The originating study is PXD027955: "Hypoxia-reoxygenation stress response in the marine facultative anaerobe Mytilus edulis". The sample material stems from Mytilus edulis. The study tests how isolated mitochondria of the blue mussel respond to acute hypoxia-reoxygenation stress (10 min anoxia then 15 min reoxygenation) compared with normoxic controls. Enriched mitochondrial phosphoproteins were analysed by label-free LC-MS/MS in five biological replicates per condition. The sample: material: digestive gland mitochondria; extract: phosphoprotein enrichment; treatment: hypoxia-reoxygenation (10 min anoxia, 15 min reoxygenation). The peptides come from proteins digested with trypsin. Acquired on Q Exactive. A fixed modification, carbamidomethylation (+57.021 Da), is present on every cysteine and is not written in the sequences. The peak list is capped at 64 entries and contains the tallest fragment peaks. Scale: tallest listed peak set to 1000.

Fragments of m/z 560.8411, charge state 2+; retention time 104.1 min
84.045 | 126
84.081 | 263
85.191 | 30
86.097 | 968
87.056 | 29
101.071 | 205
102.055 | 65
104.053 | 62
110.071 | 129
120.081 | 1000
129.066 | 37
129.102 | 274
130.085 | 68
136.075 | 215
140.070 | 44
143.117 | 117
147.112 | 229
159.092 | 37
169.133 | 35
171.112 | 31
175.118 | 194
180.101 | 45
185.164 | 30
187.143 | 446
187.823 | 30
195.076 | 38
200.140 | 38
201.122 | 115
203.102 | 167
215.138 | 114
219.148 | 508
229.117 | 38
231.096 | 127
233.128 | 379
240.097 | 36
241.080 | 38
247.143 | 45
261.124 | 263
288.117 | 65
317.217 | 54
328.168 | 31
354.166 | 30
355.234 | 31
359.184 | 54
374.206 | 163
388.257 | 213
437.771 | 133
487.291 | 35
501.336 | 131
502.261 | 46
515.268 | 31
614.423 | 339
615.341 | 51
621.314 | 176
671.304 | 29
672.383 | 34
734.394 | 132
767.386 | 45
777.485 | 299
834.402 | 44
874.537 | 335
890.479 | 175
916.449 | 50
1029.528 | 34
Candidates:
1) FVPYLIAGIK - 0.99
Modifications: none; Calculated mass: 1119.6692 Da; Matched intensity: 68%; Cleavages seen: 7 of 9; Order not shown by the fragments: F1-V2, G8-I9
Labelled peaks: imm F at 120.08, imm L/I at 86.10, a2 at 219.15, int. PY-28 at 233.13, y6 at 614.42, y8 at 874.54, y7 at 777.49, y1-18 at 129.10, imm K-17 at 84.08, int. PY at 261.12, y1 at 147.11, imm Y at 136.08, y4 at 388.26, int. AG-28 at 101.07, int. PYL at 374.21, y8^2+ at 437.77, y5 at 501.34, int. GI-28 at 143.12, y1-17 at 130.09, y3 at 317.22, b2 at 247.14, int. AG at 129.07, int. PYLI at 487.29, int. LIAG at 355.23, int. GI at 171.11